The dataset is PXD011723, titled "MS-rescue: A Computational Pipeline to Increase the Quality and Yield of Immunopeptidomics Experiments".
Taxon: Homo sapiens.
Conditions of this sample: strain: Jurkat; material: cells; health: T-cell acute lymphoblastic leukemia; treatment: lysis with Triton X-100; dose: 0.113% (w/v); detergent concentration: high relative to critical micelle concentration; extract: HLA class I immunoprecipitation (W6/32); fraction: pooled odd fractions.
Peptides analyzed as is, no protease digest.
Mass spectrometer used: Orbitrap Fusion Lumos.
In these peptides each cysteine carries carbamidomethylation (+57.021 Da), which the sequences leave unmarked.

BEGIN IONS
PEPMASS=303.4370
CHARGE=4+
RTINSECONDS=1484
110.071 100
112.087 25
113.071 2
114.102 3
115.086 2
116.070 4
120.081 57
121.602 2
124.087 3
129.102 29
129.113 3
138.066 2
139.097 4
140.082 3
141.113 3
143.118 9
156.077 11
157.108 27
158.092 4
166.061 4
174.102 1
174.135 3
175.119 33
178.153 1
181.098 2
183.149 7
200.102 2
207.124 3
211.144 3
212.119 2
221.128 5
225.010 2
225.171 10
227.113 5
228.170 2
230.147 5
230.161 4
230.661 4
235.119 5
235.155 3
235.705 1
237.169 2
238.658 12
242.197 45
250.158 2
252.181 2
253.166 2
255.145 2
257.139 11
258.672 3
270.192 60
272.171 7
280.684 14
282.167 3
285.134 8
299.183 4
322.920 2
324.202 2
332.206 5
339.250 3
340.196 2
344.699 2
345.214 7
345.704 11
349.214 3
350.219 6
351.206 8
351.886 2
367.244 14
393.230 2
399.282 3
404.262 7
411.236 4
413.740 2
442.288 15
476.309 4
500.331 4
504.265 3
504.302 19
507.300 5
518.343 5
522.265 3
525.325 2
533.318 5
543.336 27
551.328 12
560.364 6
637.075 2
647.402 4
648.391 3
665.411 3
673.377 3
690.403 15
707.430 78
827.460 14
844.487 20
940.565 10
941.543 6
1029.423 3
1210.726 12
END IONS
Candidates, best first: {"RLPHFTKRR": 0.99}
Modifications: none
Chemical formula: C54H91N21O11
Error: -1.5 ppm
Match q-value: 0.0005
Organism: Homo sapiens
Neutral mass: 1209.719 Da
Order taken from the database: R1-L2, K7-R8
Annotation: y1 175.12, y3(2+) 230.16, y4 560.36, y4(2+) 280.68, y5 707.43, y6 844.49, y6(3+) 282.17, y7 941.54, b2 270.19, b3 367.24, b4 504.30, y1-H2O 157.11, y1-NH3 158.09, y3-NH3 442.29, y4-NH3 543.34, y4-NH3(2+) 272.17, y5-NH3 690.40, y5-H2O(2+) 345.21, y5-NH3(2+) 345.70, y6-NH3 827.46, y6-H2O(2+) 413.74, b2-H2O 252.18, b2-NH3 253.17, b3-NH3 350.22, a1 129.11, a2 242.20, a3 339.25, a4 476.31, p-NH3(4+) 299.18, p 1210.73, internal LP-CO 183.15, internal PH-CO 207.12, internal LP 211.14, internal PH 235.12, internal HF-CO 257.14, internal HF 285.13, internal FTKR 533.32, immonium H 110.07, immonium R-NH3 112.09, immonium F 120.08